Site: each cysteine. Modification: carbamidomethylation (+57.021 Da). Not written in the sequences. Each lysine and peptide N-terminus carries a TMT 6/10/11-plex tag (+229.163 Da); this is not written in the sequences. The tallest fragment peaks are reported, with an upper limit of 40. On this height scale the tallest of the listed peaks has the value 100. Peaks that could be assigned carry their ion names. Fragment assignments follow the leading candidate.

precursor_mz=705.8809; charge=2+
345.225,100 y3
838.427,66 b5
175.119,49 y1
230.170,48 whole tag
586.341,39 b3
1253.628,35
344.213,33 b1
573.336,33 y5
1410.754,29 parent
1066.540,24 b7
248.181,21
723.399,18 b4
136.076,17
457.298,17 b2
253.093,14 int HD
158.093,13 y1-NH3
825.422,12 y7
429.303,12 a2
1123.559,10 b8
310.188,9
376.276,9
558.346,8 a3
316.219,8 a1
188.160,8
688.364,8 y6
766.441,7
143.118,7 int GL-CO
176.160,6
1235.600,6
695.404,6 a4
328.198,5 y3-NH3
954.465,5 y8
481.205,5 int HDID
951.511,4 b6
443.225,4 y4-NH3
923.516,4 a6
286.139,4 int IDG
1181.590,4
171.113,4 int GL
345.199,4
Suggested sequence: NLEHDIDGLR - near certain
Molecular formula: C57[13C]4H100N17[15N]O20
Explained intensity: 82%
Backbone bonds with an ion: 9 of 9
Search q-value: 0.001
Observed mass: 1409.747 Da
Order taken from the database: none

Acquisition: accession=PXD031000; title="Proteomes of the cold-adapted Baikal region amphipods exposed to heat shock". Conditions of this sample: organism: Eulimnogammarus cyaneus; material: whole body; mixed conditions: heat shock (24.6 °C, 24 h), control 6 °C before and after exposition, pooled reference. The proteins were cleaved with trypsin. For these measurements the instrument was Q Exactive. The software merged each recognised isotope cluster into one peak at charge 1.